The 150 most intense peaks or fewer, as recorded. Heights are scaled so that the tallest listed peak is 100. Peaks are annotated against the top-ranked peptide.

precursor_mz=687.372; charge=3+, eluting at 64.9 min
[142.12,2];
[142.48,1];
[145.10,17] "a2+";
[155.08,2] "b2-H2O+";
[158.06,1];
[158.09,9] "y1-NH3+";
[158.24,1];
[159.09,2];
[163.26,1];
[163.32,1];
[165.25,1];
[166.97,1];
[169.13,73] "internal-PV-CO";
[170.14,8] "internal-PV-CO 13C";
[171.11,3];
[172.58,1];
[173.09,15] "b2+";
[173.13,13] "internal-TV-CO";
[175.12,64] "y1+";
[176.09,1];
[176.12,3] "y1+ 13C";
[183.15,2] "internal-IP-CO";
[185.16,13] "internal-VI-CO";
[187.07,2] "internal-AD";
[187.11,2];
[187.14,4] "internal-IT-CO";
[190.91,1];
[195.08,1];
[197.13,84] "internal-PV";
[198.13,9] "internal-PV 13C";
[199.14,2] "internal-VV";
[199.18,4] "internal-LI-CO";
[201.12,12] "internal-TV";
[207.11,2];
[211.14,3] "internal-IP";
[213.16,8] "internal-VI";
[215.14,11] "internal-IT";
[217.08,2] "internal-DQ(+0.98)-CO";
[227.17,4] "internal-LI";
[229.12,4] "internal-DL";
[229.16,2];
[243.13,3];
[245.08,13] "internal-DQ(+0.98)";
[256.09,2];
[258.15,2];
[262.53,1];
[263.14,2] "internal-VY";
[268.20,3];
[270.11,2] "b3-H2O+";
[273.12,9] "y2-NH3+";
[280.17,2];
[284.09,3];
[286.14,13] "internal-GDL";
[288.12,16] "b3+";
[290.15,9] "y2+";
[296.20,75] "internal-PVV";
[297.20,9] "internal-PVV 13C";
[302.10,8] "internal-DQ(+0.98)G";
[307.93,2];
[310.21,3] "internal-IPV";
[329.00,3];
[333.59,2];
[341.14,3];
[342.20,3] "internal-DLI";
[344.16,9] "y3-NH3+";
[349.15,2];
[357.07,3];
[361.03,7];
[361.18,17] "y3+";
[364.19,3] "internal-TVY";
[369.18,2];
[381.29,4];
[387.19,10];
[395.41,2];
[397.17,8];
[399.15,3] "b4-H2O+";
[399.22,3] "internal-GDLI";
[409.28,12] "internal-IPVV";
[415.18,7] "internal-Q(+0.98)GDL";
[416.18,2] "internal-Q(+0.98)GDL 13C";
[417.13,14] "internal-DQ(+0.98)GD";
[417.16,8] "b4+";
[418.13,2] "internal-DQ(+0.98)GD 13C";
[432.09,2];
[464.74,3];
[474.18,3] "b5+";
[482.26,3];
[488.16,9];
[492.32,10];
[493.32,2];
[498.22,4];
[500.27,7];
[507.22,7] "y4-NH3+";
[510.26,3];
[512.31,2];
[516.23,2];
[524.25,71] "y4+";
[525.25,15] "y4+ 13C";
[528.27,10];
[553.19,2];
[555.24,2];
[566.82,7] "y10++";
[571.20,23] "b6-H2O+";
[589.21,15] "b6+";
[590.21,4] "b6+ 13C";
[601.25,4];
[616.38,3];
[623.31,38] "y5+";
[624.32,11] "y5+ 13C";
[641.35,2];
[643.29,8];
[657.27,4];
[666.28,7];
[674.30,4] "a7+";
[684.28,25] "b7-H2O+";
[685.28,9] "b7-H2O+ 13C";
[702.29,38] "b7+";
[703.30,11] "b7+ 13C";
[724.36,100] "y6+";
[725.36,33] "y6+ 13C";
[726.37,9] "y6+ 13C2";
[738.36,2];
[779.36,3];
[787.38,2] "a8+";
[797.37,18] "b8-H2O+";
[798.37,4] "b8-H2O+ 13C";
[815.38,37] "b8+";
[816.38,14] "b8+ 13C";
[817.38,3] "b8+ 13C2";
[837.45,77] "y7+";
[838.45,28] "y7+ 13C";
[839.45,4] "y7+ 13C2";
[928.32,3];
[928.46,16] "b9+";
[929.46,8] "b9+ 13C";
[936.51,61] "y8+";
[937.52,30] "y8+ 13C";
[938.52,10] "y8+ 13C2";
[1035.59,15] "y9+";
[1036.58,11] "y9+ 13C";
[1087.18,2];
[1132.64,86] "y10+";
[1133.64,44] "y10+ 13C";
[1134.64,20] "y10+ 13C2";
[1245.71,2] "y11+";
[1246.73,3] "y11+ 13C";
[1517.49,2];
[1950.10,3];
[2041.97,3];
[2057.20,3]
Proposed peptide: TADQ(+0.98)GDLIIPVVITVYADR
Chance of being right: 99%
Formula: C92H150N22O31
Source protein: Large ribosomal subunit protein uL11 (rplK, C7G6S6)
Precursor neutral mass: 2059.094 Da

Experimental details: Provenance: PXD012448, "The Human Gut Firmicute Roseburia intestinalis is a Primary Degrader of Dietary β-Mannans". Source species: Roseburia intestinalis L1-82. The sample: strain: L1-82; genome: PRJNA30005; medium: YCFA with 0.5% acetylated galactoglucomannan; time: mid-exponential phase. The sample was digested using trypsin. Fragmentation by HCD; spectra measured on Q Exactive.